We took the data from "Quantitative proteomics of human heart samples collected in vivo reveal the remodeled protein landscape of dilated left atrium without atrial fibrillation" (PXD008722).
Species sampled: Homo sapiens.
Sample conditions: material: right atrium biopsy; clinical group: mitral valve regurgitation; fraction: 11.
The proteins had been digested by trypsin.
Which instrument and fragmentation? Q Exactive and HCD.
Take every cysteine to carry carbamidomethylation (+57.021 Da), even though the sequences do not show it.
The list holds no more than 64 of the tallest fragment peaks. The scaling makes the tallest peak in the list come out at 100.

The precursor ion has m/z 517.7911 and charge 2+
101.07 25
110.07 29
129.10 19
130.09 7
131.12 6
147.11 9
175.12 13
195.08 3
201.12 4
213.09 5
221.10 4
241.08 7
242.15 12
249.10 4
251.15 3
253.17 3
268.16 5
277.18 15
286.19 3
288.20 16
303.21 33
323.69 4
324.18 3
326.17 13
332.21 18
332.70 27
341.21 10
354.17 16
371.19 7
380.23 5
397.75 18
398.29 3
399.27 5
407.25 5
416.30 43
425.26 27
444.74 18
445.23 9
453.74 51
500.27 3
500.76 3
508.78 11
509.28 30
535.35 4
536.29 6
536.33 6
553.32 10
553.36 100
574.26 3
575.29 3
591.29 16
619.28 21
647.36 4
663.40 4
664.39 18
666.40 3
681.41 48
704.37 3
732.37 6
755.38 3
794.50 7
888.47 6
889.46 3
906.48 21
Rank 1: [Gln->pyro-Glu]-QEIQHLRK (almost certain)
Formula: C45H75N15O13 | Monoisotopic mass: 1033.5669 Da | Precursor error: +0.7 ppm | Share of listed intensity explained: 72% | Source protein: Sarcolemmal membrane-associated protein (SLMAP, Q14BN4) | Protein positions: 497-504 | Organism: Homo sapiens | Order taken from the database: Q1-E2
Peak labels:
101.07 25 immonium Q
110.07 29 immonium H
129.10 19 y1-H2O
130.09 7 y1-NH3
131.12 6 ?
147.11 9 y1
175.12 13 ?
195.08 3 ?
201.12 4 ?
213.09 5 a2
221.10 4 ?
241.08 7 b2
242.15 12 int IQ
249.10 4 ?
251.15 3 int HL
253.17 3 ?
268.16 5 ?
277.18 15 y4++
286.19 3 y2-NH3
288.20 16 ?
303.21 33 y2
323.69 4 ?
324.18 3 ?
326.17 13 a3
332.21 18 ?
332.70 27 y5-NH3++
341.21 10 y5++
354.17 16 b3
371.19 7 int EIQ
380.23 5 ?
397.75 18 y6++
398.29 3 y3-H2O
399.27 5 y3-NH3
407.25 5 int HLR
416.30 43 y3
425.26 27 ?
444.74 18 b7++
445.23 9 ?
453.74 51 ?
500.27 3 ?
500.76 3 ?
508.78 11 p-H2O++
509.28 30 p-NH3++
535.35 4 y4-H2O
536.29 6 ?
536.33 6 y4-NH3
553.32 10 ?
553.36 100 y4
574.26 3 ?
575.29 3 ?
591.29 16 a5
619.28 21 b5
647.36 4 ?
663.40 4 ?
664.39 18 y5-NH3
666.40 3 ?
681.41 48 y5
704.37 3 a6
732.37 6 b6
755.38 3 ?
794.50 7 y6
888.47 6 b7
889.46 3 ?
906.48 21 ?